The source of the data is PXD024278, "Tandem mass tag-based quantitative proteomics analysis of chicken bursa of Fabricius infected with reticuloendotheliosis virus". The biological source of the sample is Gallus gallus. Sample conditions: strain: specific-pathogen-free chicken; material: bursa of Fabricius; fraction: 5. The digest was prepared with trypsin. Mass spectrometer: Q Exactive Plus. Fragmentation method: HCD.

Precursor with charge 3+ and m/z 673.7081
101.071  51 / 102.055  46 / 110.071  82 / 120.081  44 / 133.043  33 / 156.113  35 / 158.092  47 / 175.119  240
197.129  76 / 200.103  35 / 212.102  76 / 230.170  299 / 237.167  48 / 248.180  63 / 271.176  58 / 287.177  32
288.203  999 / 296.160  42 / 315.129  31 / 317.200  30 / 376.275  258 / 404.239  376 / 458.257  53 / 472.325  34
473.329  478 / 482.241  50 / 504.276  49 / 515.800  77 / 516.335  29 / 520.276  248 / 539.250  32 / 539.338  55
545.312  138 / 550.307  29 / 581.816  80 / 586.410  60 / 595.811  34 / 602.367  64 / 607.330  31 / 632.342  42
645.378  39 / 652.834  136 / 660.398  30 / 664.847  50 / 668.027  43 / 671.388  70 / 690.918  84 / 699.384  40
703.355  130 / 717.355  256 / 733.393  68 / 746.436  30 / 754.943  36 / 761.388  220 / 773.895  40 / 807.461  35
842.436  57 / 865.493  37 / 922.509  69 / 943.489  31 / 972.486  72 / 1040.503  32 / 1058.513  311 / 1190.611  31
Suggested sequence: (tmt)-RPFLASEC(cam)NELPK(tmt) (almost certain)
Modifications: a TMT 6/10/11-plex tag on the N-terminus, carbamidomethylation on C8 and a TMT 6/10/11-plex tag on K13
Elemental formula: C84[13C]8H149N21[15N]2O25S
Calculated monoisotopic mass: 2018.1025 Da
Bonds covered: 6 of 12
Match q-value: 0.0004
Taxon: Gallus gallus
Ion assignments:
- 102.055: Imm-E
- 120.081: Imm-F
- 133.043: Imm-C(cam)
- 230.170: intact tag
- 237.167: y2++
- 376.275: y1
- 473.329: y2
- 515.800: b7++
- 586.410: y3
- 595.811: b8++
- 652.834: b9++
- 668.027: precursor-NH3+++
- 717.355: b10++
- 773.895: b11++
- 1190.611: b8